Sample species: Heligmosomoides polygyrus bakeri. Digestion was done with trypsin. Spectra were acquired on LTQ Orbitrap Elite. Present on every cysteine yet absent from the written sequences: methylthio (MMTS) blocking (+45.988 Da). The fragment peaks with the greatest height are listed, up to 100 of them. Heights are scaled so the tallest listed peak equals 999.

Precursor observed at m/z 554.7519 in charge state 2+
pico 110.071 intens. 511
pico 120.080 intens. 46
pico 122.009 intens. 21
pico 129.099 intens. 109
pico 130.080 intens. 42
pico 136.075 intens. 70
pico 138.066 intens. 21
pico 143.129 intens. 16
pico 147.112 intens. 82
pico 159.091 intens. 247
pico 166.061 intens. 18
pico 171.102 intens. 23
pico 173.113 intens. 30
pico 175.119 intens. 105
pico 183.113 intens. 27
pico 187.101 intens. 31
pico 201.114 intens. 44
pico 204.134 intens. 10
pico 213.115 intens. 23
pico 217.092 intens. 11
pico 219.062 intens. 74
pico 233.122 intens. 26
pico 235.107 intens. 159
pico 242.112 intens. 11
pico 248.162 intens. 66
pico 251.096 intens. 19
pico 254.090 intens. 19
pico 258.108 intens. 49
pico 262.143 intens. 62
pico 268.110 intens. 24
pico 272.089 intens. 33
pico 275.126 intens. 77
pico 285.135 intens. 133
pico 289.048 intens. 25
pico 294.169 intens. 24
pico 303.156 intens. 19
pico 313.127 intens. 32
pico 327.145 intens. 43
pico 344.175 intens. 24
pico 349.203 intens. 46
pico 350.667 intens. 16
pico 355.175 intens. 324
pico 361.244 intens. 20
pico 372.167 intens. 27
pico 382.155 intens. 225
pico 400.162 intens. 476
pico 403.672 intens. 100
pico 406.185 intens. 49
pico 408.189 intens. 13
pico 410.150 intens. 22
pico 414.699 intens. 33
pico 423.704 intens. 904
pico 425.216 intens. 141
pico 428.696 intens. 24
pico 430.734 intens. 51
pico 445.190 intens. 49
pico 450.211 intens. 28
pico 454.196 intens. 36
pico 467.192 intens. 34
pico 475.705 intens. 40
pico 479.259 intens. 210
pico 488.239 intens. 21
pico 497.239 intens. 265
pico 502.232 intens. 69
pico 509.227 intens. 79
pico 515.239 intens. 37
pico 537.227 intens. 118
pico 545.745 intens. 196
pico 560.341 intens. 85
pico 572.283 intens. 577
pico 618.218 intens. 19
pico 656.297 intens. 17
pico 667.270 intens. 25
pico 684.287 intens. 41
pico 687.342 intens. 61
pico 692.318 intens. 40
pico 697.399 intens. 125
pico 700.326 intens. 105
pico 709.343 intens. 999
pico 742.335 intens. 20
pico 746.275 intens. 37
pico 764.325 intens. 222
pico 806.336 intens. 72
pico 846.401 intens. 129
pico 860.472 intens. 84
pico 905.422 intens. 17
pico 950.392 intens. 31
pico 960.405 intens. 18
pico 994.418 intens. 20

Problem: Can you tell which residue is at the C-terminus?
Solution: Arginine (R).

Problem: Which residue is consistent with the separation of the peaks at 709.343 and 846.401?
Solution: Subtraction gives 137.058, which matches the residue mass of histidine (H) (137.059).

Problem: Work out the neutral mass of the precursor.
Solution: 1107.489 Da [(m/z − 1.00728) × 2].

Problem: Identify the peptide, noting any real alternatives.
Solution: DFHHFYSR, 99%

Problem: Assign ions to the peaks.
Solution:
110.07  immonium H
120.08  immonium F
136.08  immonium Y
175.12  y_1
235.11  a_2
275.13  HH internal
285.14  FH internal
355.18  y_5++
372.17  a_3
382.16  b_3-H2O
400.16  b_3
408.19  y_3-NH3
414.70  y_6-H2O++
423.70  y_6++
425.22  y_3
497.24  y_7++
545.75  parent-H2O++
572.28  y_4
656.30  a_5
684.29  b_5
692.32  y_5-NH3
709.34  y_5
846.40  y_6

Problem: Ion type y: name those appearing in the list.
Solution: y1, y3, y4, y5, y6 and y7.

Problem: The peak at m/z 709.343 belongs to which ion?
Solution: The signal at m/z 709.343 is annotated y_5: the last 5 residues (HFYSR), charge 1+.

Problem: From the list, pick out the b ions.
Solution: b3 and b5.